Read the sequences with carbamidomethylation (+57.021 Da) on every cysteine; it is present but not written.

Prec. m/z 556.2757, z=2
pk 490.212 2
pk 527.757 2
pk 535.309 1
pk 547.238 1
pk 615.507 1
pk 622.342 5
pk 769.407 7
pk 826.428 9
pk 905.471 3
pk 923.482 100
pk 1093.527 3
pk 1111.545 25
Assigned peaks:
m/z 535.31: y(4)
m/z 622.34: y(5)
m/z 769.41: y(6)
m/z 826.43: y(7)
m/z 923.48: y(8)
m/z 490.21: b(5)
m/z 905.47: y(8)-H2O
m/z 1111.55: p
What it could be:
1. GMPGFSTSK[Lactyl]K, fair
Precursor neutral mass: 1110.537 Da

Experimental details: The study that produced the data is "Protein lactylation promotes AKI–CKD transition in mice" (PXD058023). Species: Mus musculus. Experimental condition: material: kidney. Digestion enzyme: trypsin. Data acquired on timsTOF Pro. Fragment m/z values are singly charged equivalents where a charge could be assigned, and as recorded otherwise.